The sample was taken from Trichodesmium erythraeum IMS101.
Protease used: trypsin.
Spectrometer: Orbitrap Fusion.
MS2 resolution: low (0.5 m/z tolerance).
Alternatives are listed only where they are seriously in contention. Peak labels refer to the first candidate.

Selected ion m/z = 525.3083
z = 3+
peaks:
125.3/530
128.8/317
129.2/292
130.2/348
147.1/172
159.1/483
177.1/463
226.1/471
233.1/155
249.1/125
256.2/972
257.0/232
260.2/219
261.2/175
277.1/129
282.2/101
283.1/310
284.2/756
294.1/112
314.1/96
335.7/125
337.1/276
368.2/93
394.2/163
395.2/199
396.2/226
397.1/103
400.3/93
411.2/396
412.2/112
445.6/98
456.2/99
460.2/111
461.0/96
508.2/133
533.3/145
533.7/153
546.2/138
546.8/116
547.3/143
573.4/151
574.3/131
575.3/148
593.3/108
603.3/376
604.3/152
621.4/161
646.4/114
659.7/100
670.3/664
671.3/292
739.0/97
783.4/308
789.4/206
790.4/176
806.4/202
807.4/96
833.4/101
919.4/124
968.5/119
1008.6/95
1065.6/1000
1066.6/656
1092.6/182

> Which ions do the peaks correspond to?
[(147.1, "y1"), (260.2, "y2"), (460.2, "y4"), (573.4, "y5"), (670.3, "y6"), (335.7, "y6++"), (783.4, "y7"), (456.2, "y8++"), (968.5, "y9"), (1065.6, "y10"), (533.3, "y10++"), (739.0, "y13++"), (284.2, "b2"), (396.2, "b7++"), (593.3, "b11++"), (256.2, "a2"), (646.4, "y12++ or b6-NH3"), (159.1, "Imm-W"), (671.3, "y6 iso1"), (1066.6, "y10 iso1")]

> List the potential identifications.
PWPKPGQLPLAELK
Certainty: 0.99

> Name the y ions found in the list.
y1, y2, y4, y5, y6, y7, y8, y9, y10 and y13.